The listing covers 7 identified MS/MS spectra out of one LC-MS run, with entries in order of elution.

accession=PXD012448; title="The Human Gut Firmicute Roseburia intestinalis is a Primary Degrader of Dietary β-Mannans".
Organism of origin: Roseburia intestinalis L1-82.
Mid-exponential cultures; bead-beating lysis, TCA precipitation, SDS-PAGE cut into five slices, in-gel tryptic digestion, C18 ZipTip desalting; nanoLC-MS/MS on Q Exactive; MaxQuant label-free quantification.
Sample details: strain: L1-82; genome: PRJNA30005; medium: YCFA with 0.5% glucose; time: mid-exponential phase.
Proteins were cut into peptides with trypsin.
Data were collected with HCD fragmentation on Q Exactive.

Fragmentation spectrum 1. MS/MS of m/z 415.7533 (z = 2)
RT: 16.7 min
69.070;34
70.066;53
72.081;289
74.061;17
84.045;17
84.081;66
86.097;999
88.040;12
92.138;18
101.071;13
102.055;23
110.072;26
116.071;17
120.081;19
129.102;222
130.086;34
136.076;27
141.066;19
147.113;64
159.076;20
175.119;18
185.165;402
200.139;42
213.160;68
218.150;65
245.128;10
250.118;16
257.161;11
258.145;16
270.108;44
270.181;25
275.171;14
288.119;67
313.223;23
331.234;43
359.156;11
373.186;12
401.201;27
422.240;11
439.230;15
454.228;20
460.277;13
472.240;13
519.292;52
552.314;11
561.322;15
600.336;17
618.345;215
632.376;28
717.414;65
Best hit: IVGTELAK
Confidence: 99%
Annotated peaks: y1+ (147.113) | y2+ (218.150) | y3+ (331.234) | y4+ (460.277) | y5+ (561.322) | y6+ (618.345) | y7+ (717.414) | b2+ (213.160) | b3+ (270.181) | y1-H2O+ (129.102) | y1-NH3+ (130.086) | y2-H2O+ (200.139) | y3-H2O+ (313.223) | y6-H2O+ (600.336) | a2+ (185.165) | int. GT-H2O (141.066) | int. GT (159.076) | int. VGT (258.145) | int. GTE-H2O (270.108) | int. GTE (288.119) | int. GTEL (401.201) | Imm-V (72.081) | Imm-T (74.061) | Imm-E-H2O (84.045) | Imm-K-NH3 (84.081) | Imm-L/I (86.097) | Imm-E (102.055)

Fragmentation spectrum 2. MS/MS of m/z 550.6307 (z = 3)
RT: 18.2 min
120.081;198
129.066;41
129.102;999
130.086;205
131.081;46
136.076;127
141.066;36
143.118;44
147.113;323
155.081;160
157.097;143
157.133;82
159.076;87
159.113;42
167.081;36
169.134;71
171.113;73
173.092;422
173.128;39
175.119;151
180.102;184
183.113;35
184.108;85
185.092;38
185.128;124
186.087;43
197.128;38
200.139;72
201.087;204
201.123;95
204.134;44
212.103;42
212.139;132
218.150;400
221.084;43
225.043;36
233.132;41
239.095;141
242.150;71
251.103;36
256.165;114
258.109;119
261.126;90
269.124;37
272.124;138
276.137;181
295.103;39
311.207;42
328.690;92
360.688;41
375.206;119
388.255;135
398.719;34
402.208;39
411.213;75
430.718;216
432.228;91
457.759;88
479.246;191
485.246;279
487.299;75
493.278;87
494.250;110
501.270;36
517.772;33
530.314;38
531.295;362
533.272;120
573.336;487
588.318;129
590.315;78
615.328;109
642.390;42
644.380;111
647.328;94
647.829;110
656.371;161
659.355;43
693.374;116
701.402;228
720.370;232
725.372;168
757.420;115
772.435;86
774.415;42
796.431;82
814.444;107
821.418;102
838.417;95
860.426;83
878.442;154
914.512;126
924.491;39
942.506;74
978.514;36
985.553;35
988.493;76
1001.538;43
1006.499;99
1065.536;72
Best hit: M(+15.99)KVGVIGAGTM(+15.99)GQGIAK
Confidence: 99%
Annotated peaks: y1+ (147.113) | y2+ (218.150) | y4+ (388.255) | y6+ (573.336) | y7+ (720.370) | y7++ (360.688) | y8+ (821.418) | y8++ (411.213) | y9+ (878.442) | y11+ (1006.499) | b2+ (276.137) | b3+ (375.206) | b4+ (432.228) | b5+ (531.295) | b6+ (644.380) | b7+ (701.402) | b8+ (772.435) | y1-H2O+ (129.102) | y1-NH3+ (130.086) | y2-H2O+ (200.139) | y2-NH3+ (201.123) | y7-CH4SO+ (656.371) | y7-CH4SO++ (328.690) | y8-CH4SO+ (757.420) | y8-H2O++ (402.208) | y9-CH4SO+ (814.444) | y9-H2O+ (860.426) | y9-H2O++ (430.718) | y11-CH4SO+ (942.506) | y11-H2O+ (988.493) | b2-CH4SO+ (212.139) | b3-CH4SO+ (311.207) | int. GAG (186.087) | int. IGA (242.150) | int. VGV (256.165)

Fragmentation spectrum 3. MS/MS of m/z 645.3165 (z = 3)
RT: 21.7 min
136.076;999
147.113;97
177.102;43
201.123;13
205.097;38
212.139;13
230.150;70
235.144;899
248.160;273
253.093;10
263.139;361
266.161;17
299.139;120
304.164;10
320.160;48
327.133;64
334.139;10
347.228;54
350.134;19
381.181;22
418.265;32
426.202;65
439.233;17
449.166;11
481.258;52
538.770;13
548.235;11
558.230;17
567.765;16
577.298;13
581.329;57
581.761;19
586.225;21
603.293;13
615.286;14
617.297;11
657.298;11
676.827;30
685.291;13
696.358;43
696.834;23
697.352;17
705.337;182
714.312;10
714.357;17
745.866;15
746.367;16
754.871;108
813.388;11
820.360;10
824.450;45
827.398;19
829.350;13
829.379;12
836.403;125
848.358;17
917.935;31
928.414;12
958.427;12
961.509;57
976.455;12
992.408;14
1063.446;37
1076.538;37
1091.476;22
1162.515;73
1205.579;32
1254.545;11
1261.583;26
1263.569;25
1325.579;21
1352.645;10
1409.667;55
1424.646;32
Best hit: VYYVGFEDHKDYAVTK
Confidence: 99%
Annotated peaks: y1+ (147.113) | y2+ (248.160) | y3+ (347.228) | y4+ (418.265) | y5+ (581.329) | y6+ (696.358) | y7+ (824.450) | y8+ (961.509) | y8++ (481.258) | y9+ (1076.538) | y9++ (538.770) | y10+ (1205.579) | y10++ (603.293) | y11+ (1352.645) | y11++ (676.827) | y12+ (1409.667) | y12++ (705.337) | y13++ (754.871) | y14++ (836.403) | y15++ (917.935) | b2+ (263.139) | b3+ (426.202) | y2-H2O+ (230.150) | y4-NH3++ (201.123) | y13-H2O++ (745.866) | y14-H2O++ (827.398) | a2+ (235.144) | int. GF-CO (177.102) | int. GF (205.097) | int. DH (253.093) | int. HK (266.161) | int. YY-CO (299.139) | int. VGF (304.164) | int. YVG (320.160) | int. YY (327.133) | int. GFE (334.139) | int. DYA (350.134) | int. GFED (449.166) | Imm-Y (136.076) | y13-H2O++ isotope (746.367)

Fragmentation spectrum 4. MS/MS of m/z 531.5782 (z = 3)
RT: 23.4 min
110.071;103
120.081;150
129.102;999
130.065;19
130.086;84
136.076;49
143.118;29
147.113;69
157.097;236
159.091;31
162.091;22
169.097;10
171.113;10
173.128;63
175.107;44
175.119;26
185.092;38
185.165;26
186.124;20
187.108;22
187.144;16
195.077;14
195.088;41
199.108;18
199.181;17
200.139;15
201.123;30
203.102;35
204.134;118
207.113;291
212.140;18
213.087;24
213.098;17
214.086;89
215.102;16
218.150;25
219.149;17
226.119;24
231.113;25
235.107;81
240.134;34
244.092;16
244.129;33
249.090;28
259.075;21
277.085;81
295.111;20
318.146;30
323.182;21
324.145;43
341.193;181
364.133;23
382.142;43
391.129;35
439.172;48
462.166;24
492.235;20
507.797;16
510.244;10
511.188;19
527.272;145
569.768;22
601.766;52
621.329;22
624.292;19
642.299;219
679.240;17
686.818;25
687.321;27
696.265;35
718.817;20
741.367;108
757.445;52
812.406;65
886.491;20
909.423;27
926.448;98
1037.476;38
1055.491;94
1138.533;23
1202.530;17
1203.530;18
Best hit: GVSFM(+15.99)ENAVDWHGK
Confidence: 99%
Annotated peaks: y1+ (147.113) | y2+ (204.134) | y3+ (341.193) | y4+ (527.272) | y5+ (642.299) | y6+ (741.367) | y7+ (812.406) | y8+ (926.448) | y9+ (1055.491) | y10+ (1202.530) | y10++ (601.766) | y12++ (718.817) | b2+ (157.097) | b3+ (244.129) | y1-NH3+ (130.086) | y2-H2O+ (186.124) | y2-NH3+ (187.108) | y3-H2O+ (323.182) | y4-NH3+ (510.244) | y5-H2O+ (624.292) | y8-NH3+ (909.423) | y9-H2O+ (1037.476) | y10-CH4SO+ (1138.533) | y10-CH4SO++ (569.768) | y12-CH4SO++ (686.818) | b3-H2O+ (226.119) | a2+ (129.102) | int. AV-CO (143.118) | int. AV (171.113) | int. HG (195.088) | int. SF-CO (207.113) | int. VD (215.102) | int. SF (235.107) | int. EN (244.092) | int. M(+15.99)E-CO (249.090) | int. M(+15.99)E-H2O (259.075) | int. M(+15.99)E (277.085) | int. FM(+15.99) (295.111) | int. WH (324.145) | int. SFM(+15.99)-H2O (364.133) | int. SFM(+15.99) (382.142) | int. M(+15.99)EN (391.129) | int. DWH (439.172) | int. M(+15.99)ENA (462.166) | int. SFM(+15.99)E (511.188) | Imm-H (110.071) | Imm-F (120.081) | Imm-W (159.091) | y12-CH4SO++ isotope (687.321) | y10+ isotope (1203.530)

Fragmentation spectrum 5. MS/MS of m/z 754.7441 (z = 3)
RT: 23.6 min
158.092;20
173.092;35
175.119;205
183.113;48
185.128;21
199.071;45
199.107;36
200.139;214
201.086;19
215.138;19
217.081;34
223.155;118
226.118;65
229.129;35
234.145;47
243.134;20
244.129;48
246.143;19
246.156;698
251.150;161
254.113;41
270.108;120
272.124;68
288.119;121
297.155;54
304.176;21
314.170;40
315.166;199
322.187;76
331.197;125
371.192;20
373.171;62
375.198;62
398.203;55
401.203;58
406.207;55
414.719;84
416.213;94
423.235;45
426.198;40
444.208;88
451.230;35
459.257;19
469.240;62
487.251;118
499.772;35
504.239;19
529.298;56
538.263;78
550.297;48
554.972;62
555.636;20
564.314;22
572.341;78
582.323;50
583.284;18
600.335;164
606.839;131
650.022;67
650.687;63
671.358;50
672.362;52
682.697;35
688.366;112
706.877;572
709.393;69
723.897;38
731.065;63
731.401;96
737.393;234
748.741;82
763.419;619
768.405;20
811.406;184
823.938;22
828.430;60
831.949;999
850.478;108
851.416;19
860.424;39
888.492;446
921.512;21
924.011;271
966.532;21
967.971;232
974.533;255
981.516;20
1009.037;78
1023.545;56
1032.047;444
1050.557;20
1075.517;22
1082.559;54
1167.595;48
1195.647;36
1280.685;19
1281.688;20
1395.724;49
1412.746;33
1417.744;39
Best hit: AKDTALHIAEITGIPAREEAR
Confidence: 99%
Annotated peaks: y1+ (175.119) | y2+ (246.156) | y3+ (375.198) | y4+ (504.239) | y7+ (828.430) | y7++ (414.719) | y9++ (499.772) | y10++ (550.297) | y11++ (606.839) | y12++ (671.358) | y13+ (1412.746) | y13++ (706.877) | y14++ (763.419) | y15++ (831.949) | y16++ (888.492) | y17++ (924.011) | y18++ (974.533) | y18+++ (650.022) | y19++ (1032.047) | y19+++ (688.366) | y20+++ (731.065) | b2+ (200.139) | b3+ (315.166) | b4+ (416.213) | b5+ (487.251) | b5++ (244.129) | b6+ (600.335) | b7+ (737.393) | b8+ (850.478) | b9+ (921.512) | b10+ (1050.557) | b11++ (582.323) | b19++ (1009.037) | y1-NH3+ (158.092) | y2-NH3+ (229.129) | y7-NH3+ (811.406) | y7-NH3++ (406.207) | y9-NH3+ (981.516) | y10-NH3+ (1082.559) | y11-NH3+ (1195.647) | y13-NH3+ (1395.724) | b2-NH3+ (183.113) | b3-H2O+ (297.155) | b4-H2O+ (398.203) | b5-H2O+ (469.240) | b14-NH3++ (709.393) | a5+ (459.257) | a6+ (572.341) | precursor-H2O+++ (748.741) | int. TA (173.092) | int. AL (185.128) | int. DT-H2O (199.071) | int. AE (201.086) | int. IT (215.138) | int. DT (217.081) | int. LH-CO (223.155) | int. EI (243.134) | int. LH (251.150) | int. DTA-H2O (270.108) | int. DTA (288.119) | int. IAE (314.170) | int. ALH (322.187) | int. DTAL (401.203) | int. TALH (423.235) | int. HIAE (451.230) | int. PAREE (583.284) | y20+++ isotope (731.401)

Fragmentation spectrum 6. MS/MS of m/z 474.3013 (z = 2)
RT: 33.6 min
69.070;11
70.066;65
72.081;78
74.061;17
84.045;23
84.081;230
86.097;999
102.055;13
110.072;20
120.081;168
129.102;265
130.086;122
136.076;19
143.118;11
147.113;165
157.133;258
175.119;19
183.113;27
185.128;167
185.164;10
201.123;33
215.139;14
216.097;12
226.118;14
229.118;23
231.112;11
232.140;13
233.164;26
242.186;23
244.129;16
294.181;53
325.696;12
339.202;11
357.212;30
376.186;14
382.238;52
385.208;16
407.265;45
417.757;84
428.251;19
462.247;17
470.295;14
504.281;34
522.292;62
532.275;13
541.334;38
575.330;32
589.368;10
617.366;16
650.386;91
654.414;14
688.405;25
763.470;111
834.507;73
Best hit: LALKDLFK
Confidence: 99%
Annotated peaks: y1+ (147.113) | y2+ (294.181) | y3+ (407.265) | y4+ (522.292) | y5+ (650.386) | y5++ (325.696) | y6+ (763.470) | y6++ (382.238) | y7+ (834.507) | y7++ (417.757) | b2+ (185.128) | b5+ (541.334) | b6+ (654.414) | y1-H2O+ (129.102) | y1-NH3+ (130.086) | y4-H2O+ (504.281) | a2+ (157.133) | int. DL-CO (201.123) | int. DL (229.118) | int. LK (242.186) | int. KD (244.129) | int. LKD (357.212) | int. DLF (376.186) | int. ALKD (428.251) | int. LKDL (470.295) | Imm-K-NH3 (84.081) | Imm-L/I (86.097) | Imm-F (120.081)

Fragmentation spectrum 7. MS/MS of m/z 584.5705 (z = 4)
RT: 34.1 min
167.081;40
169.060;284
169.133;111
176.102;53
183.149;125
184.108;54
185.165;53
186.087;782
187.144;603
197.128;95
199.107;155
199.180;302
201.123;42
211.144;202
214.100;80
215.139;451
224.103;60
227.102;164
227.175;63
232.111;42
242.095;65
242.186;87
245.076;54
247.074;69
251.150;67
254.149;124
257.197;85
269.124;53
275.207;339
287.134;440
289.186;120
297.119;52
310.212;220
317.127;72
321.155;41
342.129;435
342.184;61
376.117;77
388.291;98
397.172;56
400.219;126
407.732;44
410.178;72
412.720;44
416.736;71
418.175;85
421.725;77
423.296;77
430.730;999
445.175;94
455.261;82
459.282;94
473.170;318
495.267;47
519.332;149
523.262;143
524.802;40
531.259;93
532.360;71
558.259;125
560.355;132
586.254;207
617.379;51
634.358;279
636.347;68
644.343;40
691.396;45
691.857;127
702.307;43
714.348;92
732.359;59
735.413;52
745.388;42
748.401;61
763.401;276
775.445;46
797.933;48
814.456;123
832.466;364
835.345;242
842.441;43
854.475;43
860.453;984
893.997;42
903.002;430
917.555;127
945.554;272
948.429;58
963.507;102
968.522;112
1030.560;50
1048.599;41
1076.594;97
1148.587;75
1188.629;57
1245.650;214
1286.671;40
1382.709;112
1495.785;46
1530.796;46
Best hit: LTGQMPLVLHGGTGIPEDMIKK
Confidence: 99%
Annotated peaks: y2+ (275.207) | y3+ (388.291) | y4+ (519.332) | y5+ (634.358) | y6+ (763.401) | y7+ (860.453) | y7++ (430.730) | y9+ (1030.560) | y11+ (1188.629) | y12+ (1245.650) | y13+ (1382.709) | y13++ (691.857) | y14+ (1495.785) | y14++ (748.401) | y15++ (797.933) | y16++ (854.475) | y17++ (903.002) | y18++ (968.522) | b2+ (215.139) | b4+ (400.219) | b5+ (531.259) | y2-H2O+ (257.197) | y6-H2O+ (745.388) | y7-H2O+ (842.441) | y7-H2O++ (421.725) | y17-H2O++ (893.997) | b2-H2O+ (197.128) | b3-H2O+ (254.149) | b13-H2O++ (644.343) | a2+ (187.144) | int. PL-CO (183.149) | int. GQ (186.087) | int. PE-CO (199.107) | int. PL (211.144) | int. PE (227.102) | int. IK (242.186) | int. ED (245.076) | int. DM (247.074) | int. LH (251.150) | int. TGQ-H2O (269.124) | int. TGQ (287.134) | int. PLV (310.212) | int. GQM (317.127) | int. PED (342.129) | int. MPL (342.184) | int. EDM (376.117) | int. TGQM (418.175) | int. PLVL (423.296) | int. PEDM (473.170) | int. PLVLH (560.355) | int. PEDMI (586.254) | int. PLVLHG (617.379) | int. PEDMIK (714.348)